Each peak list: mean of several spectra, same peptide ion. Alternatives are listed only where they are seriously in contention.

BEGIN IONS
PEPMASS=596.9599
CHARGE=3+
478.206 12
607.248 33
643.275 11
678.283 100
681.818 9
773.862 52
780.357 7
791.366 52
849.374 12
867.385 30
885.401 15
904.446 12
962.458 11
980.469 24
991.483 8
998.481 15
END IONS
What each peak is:
m/z 478.206: y_4
m/z 607.248: y_5
m/z 643.275: int(PSHSFS)
m/z 678.283: y_6
m/z 681.818: y_12²⁺
m/z 773.862: y_14²⁺
m/z 780.357: b_7-H2O
m/z 791.366: y_7
m/z 867.385: b_8-H2O
m/z 885.401: b_8
m/z 904.446: y_8
m/z 980.469: b_9-H2O
m/z 991.483: y_9
m/z 998.481: b_9
Leading candidate: ELPSHSFSIIAEEDSK (very high, 99%)
Modifications: none
Calculated mass: 1787.8578 Da
Share of listed intensity explained: 94%
Order not shown by the fragments: E1-L2, P3-S4, H5-F7, E13-K16

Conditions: The sample material stems from Zea mays. The peptide ions were fragmented by CID.